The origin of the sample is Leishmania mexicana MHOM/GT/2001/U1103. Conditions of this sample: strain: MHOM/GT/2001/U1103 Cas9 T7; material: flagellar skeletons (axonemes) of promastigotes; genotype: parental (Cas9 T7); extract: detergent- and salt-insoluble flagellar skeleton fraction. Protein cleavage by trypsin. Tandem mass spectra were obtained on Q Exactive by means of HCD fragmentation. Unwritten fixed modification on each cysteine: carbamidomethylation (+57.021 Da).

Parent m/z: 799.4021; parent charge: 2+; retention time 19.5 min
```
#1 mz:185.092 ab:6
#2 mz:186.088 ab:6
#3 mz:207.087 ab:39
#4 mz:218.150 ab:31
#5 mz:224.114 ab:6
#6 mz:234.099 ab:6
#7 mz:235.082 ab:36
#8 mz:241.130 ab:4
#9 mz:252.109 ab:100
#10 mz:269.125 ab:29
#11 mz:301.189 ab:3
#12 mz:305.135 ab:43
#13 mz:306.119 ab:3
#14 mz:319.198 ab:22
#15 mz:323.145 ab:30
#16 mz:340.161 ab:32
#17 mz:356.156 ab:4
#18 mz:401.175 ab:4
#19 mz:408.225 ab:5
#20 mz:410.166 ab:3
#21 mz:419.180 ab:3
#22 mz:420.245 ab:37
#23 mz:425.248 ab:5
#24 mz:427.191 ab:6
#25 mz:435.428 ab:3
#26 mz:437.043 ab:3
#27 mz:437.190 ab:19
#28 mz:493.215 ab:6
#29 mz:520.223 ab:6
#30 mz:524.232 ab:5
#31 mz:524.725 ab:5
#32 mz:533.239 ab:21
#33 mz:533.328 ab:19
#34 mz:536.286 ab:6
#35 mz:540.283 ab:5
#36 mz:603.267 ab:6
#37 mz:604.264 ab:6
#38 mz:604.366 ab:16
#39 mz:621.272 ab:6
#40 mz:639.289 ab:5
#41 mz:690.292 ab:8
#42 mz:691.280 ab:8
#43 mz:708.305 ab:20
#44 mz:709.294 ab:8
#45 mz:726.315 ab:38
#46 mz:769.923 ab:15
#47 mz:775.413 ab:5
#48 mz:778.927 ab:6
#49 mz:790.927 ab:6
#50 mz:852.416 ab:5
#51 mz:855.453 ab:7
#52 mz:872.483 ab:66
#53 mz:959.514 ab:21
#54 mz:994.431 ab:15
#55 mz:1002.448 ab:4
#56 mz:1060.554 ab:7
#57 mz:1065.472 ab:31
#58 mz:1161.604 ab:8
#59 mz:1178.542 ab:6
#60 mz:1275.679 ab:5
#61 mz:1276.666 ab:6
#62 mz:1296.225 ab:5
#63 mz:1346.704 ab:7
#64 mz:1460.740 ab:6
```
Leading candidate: HNANTTSPGNALTTAK 99%
Elemental formula: C65H108N22O25
Calculated monoisotopic mass: 1596.7856 Da
Mass error: +2.5 ppm
Matched intensity: 81%
Bond coverage: 12 of 15
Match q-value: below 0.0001
Source protein: Uncharacterized protein (LMXM_05_0370, E9AKE3)
Protein's organism: Leishmania mexicana
Neutral mass: 1596.790 Da
Fragment ions: 218.150 y2 | 319.198 y3 | 420.245 y4 | 533.328 y5 | 604.366 y6 | 872.483 y9 | 959.514 y10 | 1060.554 y11 | 1161.604 y12 | 1346.704 y14 | 1460.740 y15 | 252.109 b2 | 323.145 b3 | 437.190 b4 | 639.289 b6 | 726.315 b7 | 994.431 b10 | 1065.472 b11 | 533.239 b11++ | 1178.542 b12 | 301.189 y3-H2O | 855.453 y9-NH3 | 234.099 b2-H2O | 235.082 b2-NH3 | 305.135 b3-H2O | 306.119 b3-NH3 | 419.180 b4-H2O | 520.223 b5-H2O | 621.272 b6-H2O | 708.305 b7-H2O | 709.294 b7-NH3 | 524.232 b11-H2O++ | 524.725 b11-NH3++ | 224.114 a2 | 185.092 int. SP | 186.088 int. NA | 269.125 int. PGN | 340.161 int. PGNA | 356.156 int. SPGN | 401.175 int. NANT